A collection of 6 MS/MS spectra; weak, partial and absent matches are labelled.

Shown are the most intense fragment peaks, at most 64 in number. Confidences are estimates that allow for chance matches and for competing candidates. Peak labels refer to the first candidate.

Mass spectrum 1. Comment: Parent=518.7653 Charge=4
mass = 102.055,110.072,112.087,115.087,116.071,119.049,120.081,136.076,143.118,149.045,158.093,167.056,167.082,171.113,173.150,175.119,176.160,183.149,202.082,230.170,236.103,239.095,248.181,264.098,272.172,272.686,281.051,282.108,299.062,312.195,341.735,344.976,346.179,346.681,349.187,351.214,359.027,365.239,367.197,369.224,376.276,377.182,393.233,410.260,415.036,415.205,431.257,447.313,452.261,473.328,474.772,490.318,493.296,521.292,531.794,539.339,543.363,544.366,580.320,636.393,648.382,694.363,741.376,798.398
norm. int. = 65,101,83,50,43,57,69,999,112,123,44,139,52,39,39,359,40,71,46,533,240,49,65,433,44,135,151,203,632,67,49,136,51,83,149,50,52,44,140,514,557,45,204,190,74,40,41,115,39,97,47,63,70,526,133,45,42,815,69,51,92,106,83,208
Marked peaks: none made
Peptide matches: unassigned

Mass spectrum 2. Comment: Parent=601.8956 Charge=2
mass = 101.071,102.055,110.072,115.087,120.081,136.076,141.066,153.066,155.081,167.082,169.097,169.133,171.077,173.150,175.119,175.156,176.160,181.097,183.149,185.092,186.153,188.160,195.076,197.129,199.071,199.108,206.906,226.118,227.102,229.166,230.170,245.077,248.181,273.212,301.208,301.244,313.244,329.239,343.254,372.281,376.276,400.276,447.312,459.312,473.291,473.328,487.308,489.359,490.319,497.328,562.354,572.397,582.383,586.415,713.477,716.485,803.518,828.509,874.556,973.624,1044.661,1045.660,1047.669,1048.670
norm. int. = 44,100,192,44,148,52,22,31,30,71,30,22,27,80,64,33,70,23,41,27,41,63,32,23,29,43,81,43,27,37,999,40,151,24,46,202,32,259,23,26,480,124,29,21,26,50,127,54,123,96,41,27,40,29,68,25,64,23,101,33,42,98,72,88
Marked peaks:
376.276: y1 +K(tmt)
447.312: y2 +A
329.239: b1 +(tmt)-V
400.276: b2 +A
487.308: b3 +S
582.383: b4-H2O
301.244: a1
372.281: a2
459.312: a3
230.170: cleaved tag
Peptide matches:
1. (tmt)-VASLRAK(tmt) | 90%

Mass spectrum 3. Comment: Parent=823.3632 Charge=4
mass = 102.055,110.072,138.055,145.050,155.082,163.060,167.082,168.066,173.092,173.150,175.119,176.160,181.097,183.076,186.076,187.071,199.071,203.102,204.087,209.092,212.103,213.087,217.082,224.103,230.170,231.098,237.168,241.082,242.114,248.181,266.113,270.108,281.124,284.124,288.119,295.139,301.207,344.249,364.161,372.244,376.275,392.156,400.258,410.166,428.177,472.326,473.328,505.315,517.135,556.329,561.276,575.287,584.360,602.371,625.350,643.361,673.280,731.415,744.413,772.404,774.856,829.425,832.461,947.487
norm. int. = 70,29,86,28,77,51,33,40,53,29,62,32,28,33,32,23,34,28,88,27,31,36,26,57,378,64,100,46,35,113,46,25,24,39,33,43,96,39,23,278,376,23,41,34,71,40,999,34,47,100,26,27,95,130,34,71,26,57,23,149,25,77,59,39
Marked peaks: none made
Peptide matches: no confident match

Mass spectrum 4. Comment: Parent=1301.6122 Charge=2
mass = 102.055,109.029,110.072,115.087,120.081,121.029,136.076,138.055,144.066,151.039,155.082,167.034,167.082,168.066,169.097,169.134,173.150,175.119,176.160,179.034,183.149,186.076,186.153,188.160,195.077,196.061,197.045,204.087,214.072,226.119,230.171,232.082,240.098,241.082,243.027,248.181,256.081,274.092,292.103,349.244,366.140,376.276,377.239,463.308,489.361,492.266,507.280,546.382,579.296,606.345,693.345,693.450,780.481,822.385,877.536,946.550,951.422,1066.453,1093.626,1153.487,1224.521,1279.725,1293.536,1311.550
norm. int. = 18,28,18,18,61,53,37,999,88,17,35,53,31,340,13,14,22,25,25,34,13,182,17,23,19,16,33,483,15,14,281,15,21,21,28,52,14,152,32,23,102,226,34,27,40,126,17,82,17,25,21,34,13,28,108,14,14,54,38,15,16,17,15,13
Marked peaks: none made
Peptide matches: unknown

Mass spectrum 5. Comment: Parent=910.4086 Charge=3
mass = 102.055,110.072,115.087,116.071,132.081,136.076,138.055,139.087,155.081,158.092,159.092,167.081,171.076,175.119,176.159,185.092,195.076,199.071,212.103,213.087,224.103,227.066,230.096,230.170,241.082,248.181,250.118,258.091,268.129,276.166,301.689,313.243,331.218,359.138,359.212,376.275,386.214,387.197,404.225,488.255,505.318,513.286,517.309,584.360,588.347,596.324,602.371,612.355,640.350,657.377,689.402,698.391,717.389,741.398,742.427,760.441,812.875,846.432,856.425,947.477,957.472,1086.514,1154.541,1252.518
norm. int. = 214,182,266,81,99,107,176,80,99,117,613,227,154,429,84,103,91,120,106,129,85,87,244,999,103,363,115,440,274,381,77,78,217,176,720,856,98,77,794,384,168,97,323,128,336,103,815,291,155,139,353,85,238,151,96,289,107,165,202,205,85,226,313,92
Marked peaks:
175.119: y1 +R
276.166: y2 +T
404.225: y3 +Q
517.309: y4 +I
588.347: y5 +A
717.389: y6 +E
846.432: y7 +E
947.477: y8 +T
359.212: b1 +(tmt)-E
513.286: b3 +PG
612.355: b4 +V
741.398: b5 +E
856.425: b6 +D
957.472: b7 +T
1086.514: b8 +E
158.092: y1-NH3
386.214: y3-H2O
387.197: y3-NH3
331.218: a1
584.360: a4
102.055: imm(E)
159.092: imm(W)
230.170: cleaved tag
Peptide matches:
1. (tmt)-EPGVEDTEWS(ph)NTQTEEAIQTR | 50%
2. (tmt)-EPGVEDTEWSNT(ph)QTEEAIQTR | 45%
3. (tmt)-EPGVEDTEWSNTQT(ph)EEAIQTR | 5%
Same sequence; the site is what is uncertain.

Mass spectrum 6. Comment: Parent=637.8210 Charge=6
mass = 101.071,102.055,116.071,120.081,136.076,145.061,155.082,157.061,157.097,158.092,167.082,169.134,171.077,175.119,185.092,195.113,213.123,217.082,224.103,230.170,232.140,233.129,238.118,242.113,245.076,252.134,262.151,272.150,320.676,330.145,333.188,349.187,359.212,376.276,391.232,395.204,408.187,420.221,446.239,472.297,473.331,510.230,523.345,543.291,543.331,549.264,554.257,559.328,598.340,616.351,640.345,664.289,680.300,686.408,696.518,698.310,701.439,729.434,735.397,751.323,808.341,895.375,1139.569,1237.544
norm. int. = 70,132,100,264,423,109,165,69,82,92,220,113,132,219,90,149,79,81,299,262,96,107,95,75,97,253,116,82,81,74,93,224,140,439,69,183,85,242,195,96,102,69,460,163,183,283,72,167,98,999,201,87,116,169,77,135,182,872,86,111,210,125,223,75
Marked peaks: none made
Peptide matches: not identified

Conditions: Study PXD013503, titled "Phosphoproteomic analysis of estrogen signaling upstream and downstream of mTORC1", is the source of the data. Species of origin: Homo sapiens. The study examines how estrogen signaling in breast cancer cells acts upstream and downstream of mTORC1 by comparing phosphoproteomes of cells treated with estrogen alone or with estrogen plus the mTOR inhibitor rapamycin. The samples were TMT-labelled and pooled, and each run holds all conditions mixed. Acquired on Q Exactive.